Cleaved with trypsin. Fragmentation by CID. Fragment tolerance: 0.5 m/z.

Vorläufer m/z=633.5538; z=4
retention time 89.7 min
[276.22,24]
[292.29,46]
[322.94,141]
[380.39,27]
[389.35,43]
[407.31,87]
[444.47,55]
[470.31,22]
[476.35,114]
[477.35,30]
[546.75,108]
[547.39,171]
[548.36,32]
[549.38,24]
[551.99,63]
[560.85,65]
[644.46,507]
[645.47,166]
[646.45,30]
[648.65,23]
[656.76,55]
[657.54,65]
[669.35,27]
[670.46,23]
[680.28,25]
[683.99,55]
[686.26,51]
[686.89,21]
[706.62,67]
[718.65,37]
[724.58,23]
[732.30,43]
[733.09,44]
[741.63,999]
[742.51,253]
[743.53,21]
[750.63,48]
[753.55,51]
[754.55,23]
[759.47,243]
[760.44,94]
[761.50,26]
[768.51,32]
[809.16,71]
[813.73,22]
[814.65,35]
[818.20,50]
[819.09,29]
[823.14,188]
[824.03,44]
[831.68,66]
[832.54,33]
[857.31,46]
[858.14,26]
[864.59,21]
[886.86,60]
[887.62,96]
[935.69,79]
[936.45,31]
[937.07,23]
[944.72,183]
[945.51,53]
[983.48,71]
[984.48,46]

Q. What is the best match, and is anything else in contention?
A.
#1 YRQEFSGDHVFDYKDPASLTR | secure

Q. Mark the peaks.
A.
* 741.63 = b12++
* 644.46 = y6
* 759.47 = y7
* 823.14 = b13++
* 944.72 = b15++
* 547.39 = y5
* 645.47 = y6 isotope
* 322.94 = y6++
* 476.35 = y4
* 887.62 = y8
* 760.44 = y7 isotope
* 407.31 = b10+++
* 983.48 = b8
* 984.48 = b8 isotope
* 292.29 = a2
* 389.35 = y3
* 548.36 = y5 isotope
* 477.35 = y4 isotope
* 276.22 = y2

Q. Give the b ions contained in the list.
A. b8, b10, b12, b13 and b15.

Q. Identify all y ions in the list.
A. y2, y3, y4, y5, y6, y7 and y8.